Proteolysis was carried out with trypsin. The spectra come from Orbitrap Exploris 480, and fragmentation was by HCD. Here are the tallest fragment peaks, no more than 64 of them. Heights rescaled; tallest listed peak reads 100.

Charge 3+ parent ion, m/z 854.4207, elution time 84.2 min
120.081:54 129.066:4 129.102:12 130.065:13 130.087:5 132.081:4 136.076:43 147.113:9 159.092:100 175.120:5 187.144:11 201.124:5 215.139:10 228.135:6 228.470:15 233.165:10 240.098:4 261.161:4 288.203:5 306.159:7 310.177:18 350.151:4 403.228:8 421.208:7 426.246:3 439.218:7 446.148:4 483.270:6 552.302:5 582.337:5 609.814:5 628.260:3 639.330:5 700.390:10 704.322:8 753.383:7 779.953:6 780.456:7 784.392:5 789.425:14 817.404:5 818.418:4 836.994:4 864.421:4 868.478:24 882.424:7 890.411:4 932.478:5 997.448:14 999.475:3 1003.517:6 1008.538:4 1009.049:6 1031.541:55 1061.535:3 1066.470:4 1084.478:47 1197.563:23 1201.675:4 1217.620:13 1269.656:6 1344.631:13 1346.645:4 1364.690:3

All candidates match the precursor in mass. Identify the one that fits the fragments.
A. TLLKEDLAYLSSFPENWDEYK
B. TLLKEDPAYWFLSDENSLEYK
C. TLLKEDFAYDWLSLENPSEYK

B

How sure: 0.99
Assigned peaks: 147.113 = y1; 310.177 = y2; 439.218 = y3; 552.302 = y4; 639.330 = y5; 753.383 = y6; 882.424 = y7; 997.448 = y8; 1084.478 = y9; 1197.563 = y10; 1344.631 = y11; 215.139 = b2; 700.390 = b6; 868.478 = b8; 1031.541 = b9; 1217.620 = b10; 1364.690 = b11; 129.102 = y1-18; 130.087 = y1-17; 421.208 = y3-18; 1066.470 = y9-18; 187.144 = a2; 201.124 = internal LS; 233.165 = internal FL-28; 261.161 = internal FL; 350.151 = internal YW; 120.081 = Imm-F; 136.076 = Imm-Y; 159.092 = Imm-W
Probably co-isolated: ILHTLLASGEDALDFTQESEPSYISDVGPPGR, charge 4, m/z 854.43; its peaks: 175.120 = y1; 426.246 = y4; 483.270 = y5; 582.337 = y6; 784.392 = y8